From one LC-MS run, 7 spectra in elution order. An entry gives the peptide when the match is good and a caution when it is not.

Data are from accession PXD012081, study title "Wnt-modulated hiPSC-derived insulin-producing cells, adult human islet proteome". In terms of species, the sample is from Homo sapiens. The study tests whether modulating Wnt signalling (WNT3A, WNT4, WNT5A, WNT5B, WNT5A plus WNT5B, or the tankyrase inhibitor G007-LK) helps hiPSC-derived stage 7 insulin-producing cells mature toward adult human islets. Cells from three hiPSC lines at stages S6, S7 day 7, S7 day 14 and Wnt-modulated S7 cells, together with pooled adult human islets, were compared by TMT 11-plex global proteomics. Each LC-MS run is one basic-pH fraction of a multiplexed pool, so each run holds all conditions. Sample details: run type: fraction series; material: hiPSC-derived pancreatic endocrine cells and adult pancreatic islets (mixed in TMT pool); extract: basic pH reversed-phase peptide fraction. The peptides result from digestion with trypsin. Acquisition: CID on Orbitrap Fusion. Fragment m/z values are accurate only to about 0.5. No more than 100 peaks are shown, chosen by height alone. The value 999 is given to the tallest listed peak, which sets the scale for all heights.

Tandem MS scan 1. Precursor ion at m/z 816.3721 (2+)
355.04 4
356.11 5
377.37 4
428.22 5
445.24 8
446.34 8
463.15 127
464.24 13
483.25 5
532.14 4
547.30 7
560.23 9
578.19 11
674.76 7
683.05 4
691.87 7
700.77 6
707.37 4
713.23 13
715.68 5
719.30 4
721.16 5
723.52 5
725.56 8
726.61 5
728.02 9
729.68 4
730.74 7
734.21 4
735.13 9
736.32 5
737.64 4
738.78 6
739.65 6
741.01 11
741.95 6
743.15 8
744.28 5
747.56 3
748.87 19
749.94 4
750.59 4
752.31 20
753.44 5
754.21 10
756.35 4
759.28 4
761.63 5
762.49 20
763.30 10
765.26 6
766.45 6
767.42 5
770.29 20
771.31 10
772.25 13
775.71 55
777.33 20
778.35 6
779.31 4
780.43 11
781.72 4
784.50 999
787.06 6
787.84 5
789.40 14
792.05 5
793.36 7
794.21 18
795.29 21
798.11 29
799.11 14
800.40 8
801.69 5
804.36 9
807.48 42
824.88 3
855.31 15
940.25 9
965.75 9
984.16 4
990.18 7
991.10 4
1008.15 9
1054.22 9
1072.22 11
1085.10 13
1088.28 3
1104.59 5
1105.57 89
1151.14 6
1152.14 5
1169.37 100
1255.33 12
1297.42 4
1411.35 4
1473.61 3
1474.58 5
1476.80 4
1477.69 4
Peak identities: 463.15 is y3, 1169.37 is b8, 807.48 is parent-H2O++, 464.24 is y3 iso1
Assignment: (tmt)-M(ox)GITEYNN(deam)QC(cam)R
Assignment confidence: fair, 75%
Runners-up: none
Precursor neutral mass: 1630.730 Da

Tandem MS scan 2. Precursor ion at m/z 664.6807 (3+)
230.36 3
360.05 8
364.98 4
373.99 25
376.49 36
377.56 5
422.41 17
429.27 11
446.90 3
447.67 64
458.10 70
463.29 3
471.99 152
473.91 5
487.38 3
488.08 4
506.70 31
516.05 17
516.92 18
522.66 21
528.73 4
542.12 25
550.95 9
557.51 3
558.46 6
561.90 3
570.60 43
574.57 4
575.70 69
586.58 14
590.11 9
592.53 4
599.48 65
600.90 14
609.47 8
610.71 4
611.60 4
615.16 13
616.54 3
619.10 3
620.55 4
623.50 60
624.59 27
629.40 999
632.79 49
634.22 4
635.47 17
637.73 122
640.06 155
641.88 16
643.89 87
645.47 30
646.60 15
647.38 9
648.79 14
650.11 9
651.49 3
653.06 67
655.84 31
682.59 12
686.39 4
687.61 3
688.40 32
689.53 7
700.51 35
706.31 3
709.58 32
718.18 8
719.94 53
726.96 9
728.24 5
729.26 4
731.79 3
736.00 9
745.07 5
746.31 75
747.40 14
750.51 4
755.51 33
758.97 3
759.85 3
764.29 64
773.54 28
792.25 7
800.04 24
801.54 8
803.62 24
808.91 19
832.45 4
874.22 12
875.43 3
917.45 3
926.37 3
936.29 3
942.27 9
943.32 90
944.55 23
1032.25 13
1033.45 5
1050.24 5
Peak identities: 376.49 is y1, 447.67 is y2, 575.70 is y3, 803.62 is y5, 373.99 is b4++, 653.06 is b9++, 709.58 is b10++, 773.54 is b11++, 643.89 is b9-H2O++, 700.51 is b10-H2O++, 377.56 is y1 iso1
Assignment: (tmt)-YESHP(ox)VC(cam)ADLQAK(tmt)
Assignment confidence: tentative, 60%
Runners-up: none
Precursor neutral mass: 1991.020 Da

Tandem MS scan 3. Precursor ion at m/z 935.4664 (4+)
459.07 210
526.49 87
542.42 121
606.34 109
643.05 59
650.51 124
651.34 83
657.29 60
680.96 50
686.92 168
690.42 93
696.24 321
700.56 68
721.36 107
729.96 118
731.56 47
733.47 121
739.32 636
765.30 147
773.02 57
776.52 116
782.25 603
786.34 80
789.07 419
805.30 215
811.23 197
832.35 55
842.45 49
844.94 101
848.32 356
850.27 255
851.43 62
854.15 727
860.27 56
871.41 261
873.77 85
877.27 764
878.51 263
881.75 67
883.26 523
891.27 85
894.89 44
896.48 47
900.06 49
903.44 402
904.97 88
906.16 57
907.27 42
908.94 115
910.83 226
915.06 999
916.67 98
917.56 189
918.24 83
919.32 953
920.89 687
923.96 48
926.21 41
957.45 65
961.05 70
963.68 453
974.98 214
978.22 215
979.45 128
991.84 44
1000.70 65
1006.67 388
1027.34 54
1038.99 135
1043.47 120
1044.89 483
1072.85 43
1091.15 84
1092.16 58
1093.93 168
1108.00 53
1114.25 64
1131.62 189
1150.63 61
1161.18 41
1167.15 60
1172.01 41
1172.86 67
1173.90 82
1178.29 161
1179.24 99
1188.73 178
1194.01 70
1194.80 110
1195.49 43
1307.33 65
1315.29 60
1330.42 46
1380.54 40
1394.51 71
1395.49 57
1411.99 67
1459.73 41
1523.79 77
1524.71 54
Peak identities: 459.07 is y4, 606.34 is y5, 850.27 is y7, 978.22 is y8, 1091.15 is y9, 1178.29 is y10, 1307.33 is y11, 1394.51 is y12, 789.07 is b8++, 918.24 is b10++, 974.98 is b11++, 1043.47 is b12++, 1108.00 is b13++, 739.32 is b13+++, 782.25 is b14+++, 811.23 is b15+++, 854.15 is b16+++, 883.26 is b17+++, 1380.54 is b18++, 920.89 is b18+++, 963.68 is b19+++, 1006.67 is b20+++, 1044.89 is b21+++, 1093.93 is b22+++, 1131.62 is b23+++, 1188.73 is b25+++, 721.36 is y6 or y18+++, 851.43 is y7 iso1, 1092.16 is y9 iso1, 1179.24 is y10 iso1, 1395.49 is y12 iso1
Assignment: (tmt)-K(tmt)LTDTSK(tmt)DEENHEESESLQEDM(ox)LGNR at M+1
Assignment confidence: firm, 99%
Runners-up: none
Precursor neutral mass: 3737.836 Da (M+1 peak)
Stretches of unproven order: K1-D8, G24-N25

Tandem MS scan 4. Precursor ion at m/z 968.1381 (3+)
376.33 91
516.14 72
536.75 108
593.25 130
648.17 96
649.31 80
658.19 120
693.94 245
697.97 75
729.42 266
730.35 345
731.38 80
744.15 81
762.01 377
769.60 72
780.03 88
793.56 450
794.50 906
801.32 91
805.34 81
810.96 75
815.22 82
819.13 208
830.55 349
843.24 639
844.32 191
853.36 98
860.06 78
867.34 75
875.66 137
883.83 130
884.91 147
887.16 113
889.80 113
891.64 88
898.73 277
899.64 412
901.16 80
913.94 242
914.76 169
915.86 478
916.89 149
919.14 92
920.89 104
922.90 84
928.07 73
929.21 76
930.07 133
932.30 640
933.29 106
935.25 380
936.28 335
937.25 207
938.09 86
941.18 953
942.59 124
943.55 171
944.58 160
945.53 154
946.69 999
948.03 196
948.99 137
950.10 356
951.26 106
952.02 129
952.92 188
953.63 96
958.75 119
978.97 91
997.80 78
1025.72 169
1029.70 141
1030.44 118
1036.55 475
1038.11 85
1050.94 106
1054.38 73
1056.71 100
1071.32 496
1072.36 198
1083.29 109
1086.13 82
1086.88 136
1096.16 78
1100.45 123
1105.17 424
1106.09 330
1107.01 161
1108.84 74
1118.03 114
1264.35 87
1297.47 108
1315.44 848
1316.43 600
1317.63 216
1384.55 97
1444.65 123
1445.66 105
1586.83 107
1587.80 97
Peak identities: 648.17 is y6, 1105.17 is y11, 1444.65 is y14, 867.34 is y17++, 915.86 is y18++, 1029.70 is y20++, 1086.88 is y21++, 593.25 is b3, 843.24 is b5, 1071.32 is b7, 693.94 is b10++, 729.42 is b11++, 898.73 is b14++, 1054.38 is b7-NH3, 889.80 is b14-H2O++, 658.19 is y13++ or b9++, 793.56 is y16++ or b12++, 1297.47 is b9-H2O or y13-H2O, 1315.44 is y13 or b9, 844.32 is b5 iso1, 1072.36 is b7 iso1, 1106.09 is y11 iso1, 1445.66 is y14 iso1
Assignment: (tmt)-EAYHLPMPM(ox)AAEPLPSSSVSGEEAR at M+1
Assignment confidence: good, 90%
Runners-up: none
Precursor neutral mass: 2901.392 Da (M+1 peak)
Stretches of unproven order: E1-Y3, P6-M7, M9-A10, E12-L14, P15-V19, S20-R25

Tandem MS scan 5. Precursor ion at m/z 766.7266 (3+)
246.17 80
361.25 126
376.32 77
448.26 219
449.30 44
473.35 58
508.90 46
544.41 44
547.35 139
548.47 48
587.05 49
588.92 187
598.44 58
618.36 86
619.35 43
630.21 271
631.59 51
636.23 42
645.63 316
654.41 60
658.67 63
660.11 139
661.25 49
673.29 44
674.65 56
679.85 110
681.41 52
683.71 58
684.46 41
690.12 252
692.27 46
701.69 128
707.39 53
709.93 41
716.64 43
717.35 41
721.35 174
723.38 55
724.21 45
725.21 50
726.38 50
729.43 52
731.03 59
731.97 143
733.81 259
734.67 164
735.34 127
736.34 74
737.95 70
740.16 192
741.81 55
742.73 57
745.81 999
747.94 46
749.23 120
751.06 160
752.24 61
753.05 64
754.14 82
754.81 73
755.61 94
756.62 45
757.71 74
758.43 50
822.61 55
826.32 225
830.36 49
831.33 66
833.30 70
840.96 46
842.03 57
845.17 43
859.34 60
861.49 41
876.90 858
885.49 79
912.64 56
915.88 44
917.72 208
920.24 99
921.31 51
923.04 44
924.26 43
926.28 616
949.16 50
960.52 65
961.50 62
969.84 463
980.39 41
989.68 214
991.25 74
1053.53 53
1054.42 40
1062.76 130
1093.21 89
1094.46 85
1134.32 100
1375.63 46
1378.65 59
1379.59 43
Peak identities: 246.17 is y2, 361.25 is y3, 448.26 is y4, 547.35 is y5, 618.36 is y6, 660.11 is y13++, 1375.63 is y14, 980.39 is b7, 1378.65 is b11, 690.12 is b11++, 733.81 is b12++, 876.90 is b15++, 926.28 is b16++, 969.84 is b17++, 1062.76 is b19++, 758.43 is b5-H2O, 645.63 is b10-H2O++, 449.30 is y4 iso1, 548.47 is y5 iso1, 619.35 is y6 iso1, 1379.59 is b11 iso1
Assignment: (tmt)-LGNDFM(ox)GITLASSQAVSN(deam)AR
Assignment confidence: good, 90%
Runners-up: none
Precursor neutral mass: 2297.158 Da
Stretches of unproven order: L1-M6, I8-A11, S13-Q14

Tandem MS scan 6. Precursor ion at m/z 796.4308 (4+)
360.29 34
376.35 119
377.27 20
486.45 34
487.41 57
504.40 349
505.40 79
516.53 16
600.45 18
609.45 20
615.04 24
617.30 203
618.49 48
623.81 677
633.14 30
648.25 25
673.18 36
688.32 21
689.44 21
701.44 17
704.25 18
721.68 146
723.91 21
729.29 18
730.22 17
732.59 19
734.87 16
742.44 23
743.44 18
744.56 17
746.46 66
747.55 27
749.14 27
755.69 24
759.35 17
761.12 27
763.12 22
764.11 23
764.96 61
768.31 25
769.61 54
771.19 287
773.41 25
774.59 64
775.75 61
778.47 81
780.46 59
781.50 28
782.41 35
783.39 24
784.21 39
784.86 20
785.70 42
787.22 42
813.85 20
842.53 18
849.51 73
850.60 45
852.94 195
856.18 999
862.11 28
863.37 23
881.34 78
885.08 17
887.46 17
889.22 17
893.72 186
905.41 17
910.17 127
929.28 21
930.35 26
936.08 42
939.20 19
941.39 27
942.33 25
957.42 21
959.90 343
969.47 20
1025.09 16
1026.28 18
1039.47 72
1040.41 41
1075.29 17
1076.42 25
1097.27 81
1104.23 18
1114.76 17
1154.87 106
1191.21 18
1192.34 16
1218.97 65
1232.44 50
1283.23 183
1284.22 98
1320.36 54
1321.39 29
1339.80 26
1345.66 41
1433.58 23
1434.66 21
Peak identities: 376.35 is y1, 504.40 is y2, 617.30 is y3, 746.46 is y4, 688.32 is b4, 623.81 is b7++, 721.68 is b9++, 771.19 is b10++, 852.94 is b11++, 910.17 is b12++, 959.90 is b13++, 1097.27 is b15++, 1154.87 is b16++, 1283.23 is b18++, 1339.80 is b19++, 1345.66 is y9-H2O, 377.27 is y1 iso1, 505.40 is y2 iso1, 618.49 is y3 iso1, 747.55 is y4 iso1
Assignment: (tmt)-IESELSK(tmt)PVVYDVC(cam)DDQEIQK(tmt) at M+1
Assignment confidence: firm, 99%
Runners-up: none
Precursor neutral mass: 3181.694 Da (M+1 peak)
Stretches of unproven order: I1-E4, L5-K7, P8-V9, C14-D15

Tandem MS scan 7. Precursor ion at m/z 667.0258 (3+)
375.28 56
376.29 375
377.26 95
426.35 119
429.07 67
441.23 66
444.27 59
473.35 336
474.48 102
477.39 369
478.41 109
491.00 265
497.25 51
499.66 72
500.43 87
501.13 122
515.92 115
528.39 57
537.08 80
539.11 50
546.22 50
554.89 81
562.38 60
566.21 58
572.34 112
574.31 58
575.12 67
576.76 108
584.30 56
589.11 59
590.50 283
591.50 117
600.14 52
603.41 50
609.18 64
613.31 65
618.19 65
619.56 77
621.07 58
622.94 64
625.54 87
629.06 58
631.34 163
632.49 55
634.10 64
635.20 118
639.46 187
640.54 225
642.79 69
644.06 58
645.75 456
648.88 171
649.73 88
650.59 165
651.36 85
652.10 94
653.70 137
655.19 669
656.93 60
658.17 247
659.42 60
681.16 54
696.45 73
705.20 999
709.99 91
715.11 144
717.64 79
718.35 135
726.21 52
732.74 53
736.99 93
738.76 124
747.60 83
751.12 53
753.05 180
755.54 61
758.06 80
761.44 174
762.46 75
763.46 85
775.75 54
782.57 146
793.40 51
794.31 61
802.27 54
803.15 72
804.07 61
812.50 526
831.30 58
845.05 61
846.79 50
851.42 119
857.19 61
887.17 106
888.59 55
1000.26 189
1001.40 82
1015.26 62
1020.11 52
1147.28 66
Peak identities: 376.29 is y1, 477.39 is y2, 590.50 is y3, 851.42 is y5, 426.35 is y5++, 621.07 is y8++, 528.39 is b3, 501.13 is b7++, 631.34 is b9++, 705.20 is b10++, 761.44 is b11++, 572.34 is y3-H2O, 377.26 is y1 iso1, 478.41 is y2 iso1, 591.50 is y3 iso1
Assignment: (tmt)-SPNTEEIFNM(ox)LTK(tmt) at M+1
Assignment confidence: firm, 99%
Runners-up: none
Precursor neutral mass: 1998.056 Da (M+1 peak)
Stretches of unproven order: S1-N3, T4-E5, E6-I7